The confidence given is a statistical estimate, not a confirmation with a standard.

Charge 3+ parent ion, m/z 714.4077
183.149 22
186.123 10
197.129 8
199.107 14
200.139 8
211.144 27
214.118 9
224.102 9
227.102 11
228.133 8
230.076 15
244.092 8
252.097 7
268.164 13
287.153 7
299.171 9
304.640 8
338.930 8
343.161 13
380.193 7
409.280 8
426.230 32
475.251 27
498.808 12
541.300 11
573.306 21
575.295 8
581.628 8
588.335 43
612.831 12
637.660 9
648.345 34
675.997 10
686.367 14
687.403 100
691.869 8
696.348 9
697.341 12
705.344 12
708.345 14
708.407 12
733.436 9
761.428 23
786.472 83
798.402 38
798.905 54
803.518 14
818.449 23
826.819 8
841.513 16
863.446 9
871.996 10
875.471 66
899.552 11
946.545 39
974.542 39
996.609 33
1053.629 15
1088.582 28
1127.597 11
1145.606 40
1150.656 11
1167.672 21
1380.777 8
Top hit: IRYNTIGGVNGPLVVLDNVK (prob. 0.99)
Theoretical neutral mass: 2140.2004 Da; Precursor mass error: +0.4 ppm; Bonds covered: 12 of 19; From protein: Vacuolar proton pump subunit B (CTHT_0005300, G0RY39); Position in protein: 16-35; Stretches of unproven order: I1-T5, D17-K20
Marked peaks:
183.15 int. PL-CO
186.12 int. VN-CO
211.14 int. PL
214.12 int. VN
228.13 int. IGG
230.08 int. DN
268.16 int. GPL
343.16 int. LDN
409.28 int. PLVV
475.25 y4
498.81 y9 2+
573.31 b11 2+
588.34 y5
612.83 b12-H2O 2+
648.35 b5
687.40 y6
708.41 parent-H2O 3+
733.44 a6
761.43 b6
786.47 y7
818.45 b7
875.47 b8
899.55 y8
946.55 a9
974.54 b9
996.61 y9
1053.63 y10
1088.58 b10
1127.60 b11-H2O
1145.61 b11
1167.67 y11
1380.78 y14

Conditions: Taxonomy: Thermochaetoides thermophila. The sample: material: purified mitochondrial complex I. Protease for the digest: trypsin. Spectra were acquired by HCD fragmentation; the instrument was Orbitrap Fusion Lumos.